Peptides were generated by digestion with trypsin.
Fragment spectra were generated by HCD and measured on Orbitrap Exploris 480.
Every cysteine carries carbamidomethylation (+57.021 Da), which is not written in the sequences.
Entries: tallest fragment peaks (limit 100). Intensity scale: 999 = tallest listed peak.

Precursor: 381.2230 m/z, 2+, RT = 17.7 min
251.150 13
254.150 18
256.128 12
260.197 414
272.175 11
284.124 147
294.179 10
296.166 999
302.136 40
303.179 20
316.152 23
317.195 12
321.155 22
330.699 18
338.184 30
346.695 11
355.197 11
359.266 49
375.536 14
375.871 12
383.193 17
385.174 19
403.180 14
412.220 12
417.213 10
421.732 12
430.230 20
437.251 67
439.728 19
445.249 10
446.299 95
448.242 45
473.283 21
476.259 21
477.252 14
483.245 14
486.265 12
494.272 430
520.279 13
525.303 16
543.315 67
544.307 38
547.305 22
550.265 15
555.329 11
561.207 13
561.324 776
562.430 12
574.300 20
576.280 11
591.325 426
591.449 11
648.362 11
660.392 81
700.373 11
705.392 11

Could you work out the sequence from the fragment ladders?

For precursor m/z 381.2230 and charge 2+: neutral mass 760.431 Da.

y series, read from the C-terminus, beginning at water plus a proton (19.018):
y2 260.197: +241.179 = possibly K + L/I (order not shown)
y3 359.266: +99.069 = V
y4 446.299: +87.033 = S
y5 561.324: +115.025 = D
y6 660.392: +99.068 = V
MH+ minus the last y ion: 101.05 = T

From a start of one proton (1.007), the b ions read from the N-terminal end:
b(n) 316.152: +315.145 = an unassigned stretch
b(n) 403.180: +87.028 = S
Going from the last b ion to the whole peptide (MH+ minus water): 340.25 = an unassigned stretch

The steps fix TVDSV{241.179}, where a mass stands for residues that they leave open.

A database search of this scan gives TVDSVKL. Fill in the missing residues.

KL weighs 241.179, for the gap of 241.179.
The whole peptide comes to 760.433 Da, against 760.431 measured.

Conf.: 98%
Explained peaks: y2 at 260.197, y3 at 359.266, y4 at 446.299, y5 at 561.324, y6 at 660.392, y6^2 at 330.699, b3 at 316.152, b4 at 403.180, y5-H2O at 543.315, b4-H2O at 385.174, int. VDS-H2O at 284.124, int. VDS at 302.136, int. DSVK at 430.230